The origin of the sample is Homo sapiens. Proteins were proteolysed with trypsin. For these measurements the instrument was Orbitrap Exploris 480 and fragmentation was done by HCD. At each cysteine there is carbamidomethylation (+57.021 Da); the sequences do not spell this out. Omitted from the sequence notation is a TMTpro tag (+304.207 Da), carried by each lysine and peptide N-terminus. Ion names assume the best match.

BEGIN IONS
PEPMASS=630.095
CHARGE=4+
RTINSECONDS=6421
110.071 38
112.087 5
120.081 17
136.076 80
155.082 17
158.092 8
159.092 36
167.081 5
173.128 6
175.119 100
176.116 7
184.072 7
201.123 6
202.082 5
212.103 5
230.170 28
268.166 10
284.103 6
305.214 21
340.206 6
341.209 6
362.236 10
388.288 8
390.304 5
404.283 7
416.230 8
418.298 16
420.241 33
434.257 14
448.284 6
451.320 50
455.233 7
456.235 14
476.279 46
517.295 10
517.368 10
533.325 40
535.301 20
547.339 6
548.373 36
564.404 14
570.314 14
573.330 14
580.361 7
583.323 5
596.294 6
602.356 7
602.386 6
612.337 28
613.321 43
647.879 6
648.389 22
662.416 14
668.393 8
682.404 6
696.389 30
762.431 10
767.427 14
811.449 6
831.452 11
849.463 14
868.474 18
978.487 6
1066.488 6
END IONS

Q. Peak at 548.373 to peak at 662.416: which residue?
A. Gap of 114.043 observed, consistent with residue mass 114.043 for asparagine (N).

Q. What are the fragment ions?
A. 451.320 -> y1 +K | 548.373 -> y2 +P | 662.416 -> y3 +N | 434.257 -> b1 +E | 535.301 -> b2 +T | 648.389 -> b3 +L | 762.431 -> b4 +N | 849.463 -> b5 +S | 517.295 -> b2-H2O | 831.452 -> b5-H2O | 110.071 -> H immonium | 159.092 -> W immonium | 305.214 -> intact tag

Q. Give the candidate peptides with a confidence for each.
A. ETLNSIWNVEDHINPK (prob. 99%)